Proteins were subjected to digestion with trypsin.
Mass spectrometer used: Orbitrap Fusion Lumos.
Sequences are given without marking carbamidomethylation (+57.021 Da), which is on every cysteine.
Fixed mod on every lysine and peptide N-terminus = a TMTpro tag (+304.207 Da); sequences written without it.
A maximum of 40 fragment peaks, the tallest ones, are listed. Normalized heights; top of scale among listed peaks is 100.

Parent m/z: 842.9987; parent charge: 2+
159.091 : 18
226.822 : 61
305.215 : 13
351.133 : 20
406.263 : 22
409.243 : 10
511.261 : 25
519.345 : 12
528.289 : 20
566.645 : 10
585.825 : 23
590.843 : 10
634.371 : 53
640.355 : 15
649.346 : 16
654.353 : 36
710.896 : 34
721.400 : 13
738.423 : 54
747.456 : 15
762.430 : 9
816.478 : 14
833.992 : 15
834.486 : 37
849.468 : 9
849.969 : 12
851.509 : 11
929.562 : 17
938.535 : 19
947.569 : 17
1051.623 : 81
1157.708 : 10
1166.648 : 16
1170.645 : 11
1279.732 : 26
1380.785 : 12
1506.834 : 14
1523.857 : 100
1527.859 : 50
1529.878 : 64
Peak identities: 528.29 (y5), 738.42 (y7 +PL), 851.51 (y8 +I), 938.54 (y9 +S), 1051.62 (y10 +L), 1166.65 (y11 +D), 1279.73 (y12 +L), 406.26 (b1 +T), 519.35 (b2 +L), 634.37 (b3 +D), 747.46 (b4 +L), 834.49 (b5 +S), 947.57 (b6 +I), 1157.71 (b8 +PL), 511.26 (y5-NH3), 721.40 (y7-NH3), 816.48 (b5-H2O), 929.56 (b6-H2O), 833.99 (prec-H2O++), 305.22 (cleaved tag)
Possible peptides:
* TLDLSIPLPQGAR	99%
Elemental formula: C69[13C]7H130N18[15N]2O22 | Calculated mass: 1683.9844 Da | Precursor error: -0.9 ppm | Matched intensity: 48% | Bonds covered: 7 of 12 | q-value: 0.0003